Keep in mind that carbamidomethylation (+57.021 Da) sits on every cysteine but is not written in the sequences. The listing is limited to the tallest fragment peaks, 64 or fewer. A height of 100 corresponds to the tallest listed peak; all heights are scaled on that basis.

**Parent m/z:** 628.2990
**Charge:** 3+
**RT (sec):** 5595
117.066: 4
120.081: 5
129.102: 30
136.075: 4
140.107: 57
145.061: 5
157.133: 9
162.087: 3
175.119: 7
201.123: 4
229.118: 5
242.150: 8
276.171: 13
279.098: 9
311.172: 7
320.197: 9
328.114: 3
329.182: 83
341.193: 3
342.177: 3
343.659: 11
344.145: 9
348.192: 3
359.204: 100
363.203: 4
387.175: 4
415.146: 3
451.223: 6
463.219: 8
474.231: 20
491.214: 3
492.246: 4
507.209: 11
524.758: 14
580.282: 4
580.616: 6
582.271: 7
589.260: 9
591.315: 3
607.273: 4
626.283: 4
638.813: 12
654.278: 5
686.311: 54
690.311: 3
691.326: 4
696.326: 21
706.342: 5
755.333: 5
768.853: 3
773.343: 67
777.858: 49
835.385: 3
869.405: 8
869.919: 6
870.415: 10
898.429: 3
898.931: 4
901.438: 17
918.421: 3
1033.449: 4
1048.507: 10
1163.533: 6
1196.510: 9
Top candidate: SGK[+56.0262]YDLDFKSPDDPSR (confidence 90%)
Chemical formula: C82H123N21O30 | Calculated monoisotopic mass: 1881.8745 Da | Precursor error: +0.4 ppm | Intensity explained: 82% | Bonds covered: 14 of 15 | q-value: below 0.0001 | Precursor neutral mass: 1881.875 Da | Residues the ladder does not order: P14-S15
Peak annotations: y3 359.204, b3 329.182, y7 773.343, y6 686.311, y13^2+ 777.858, y12^2+ 696.326, y4 474.231, y8 901.438, y9^2+ 524.758, int. FK 276.171, y11^2+ 638.813, y6^2+ 343.659, int. YDLD 507.209, y9 1048.507, y14^2+ isotope 870.415, int. YD 279.098, int. DLD 344.145, int. K[+56.0262]Y-CO 320.197, y5 589.260, int. GK[+56.0262] 242.150, int. K[+56.0262]YD 463.219, y10^2+ 582.271, b3-H2O 311.172, y1 175.119, y10 1163.533, y8^2+ 451.223, y14^2+ 869.919, y14^3+ isotope 580.616, y7-H2O 755.333, b2 145.061, Imm-F 120.081, int. DL 229.118, y14^3+ 580.282, b5 607.273, Imm-Y 136.075, y7^2+ 387.175, int. DL-CO 201.123, y15^2+ isotope 898.931, b4 492.246, a2 117.066, int. FKS 363.203, int. K[+56.0262]Y 348.192, int. DLDF 491.214, y13-H2O^2+ 768.853, y3-H2O 341.193, y3-NH3 342.177, b7 835.385, int. PDD 328.114, y15^2+ 898.429, int. SPDD 415.146

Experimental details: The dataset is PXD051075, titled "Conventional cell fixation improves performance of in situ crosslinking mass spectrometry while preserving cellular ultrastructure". Species listed for the study: Escherichia coli and Homo sapiens. Experimental condition: strain: A549; material: cells; treatment: no fixation; dose: 1 mM labeling reagent; time: 30 min labeling; medium: Ham's F-12K with 10% FBS. Enzyme used for proteolysis: trypsin. The fragmentation method was HCD, and the measurements were made on Orbitrap Eclipse.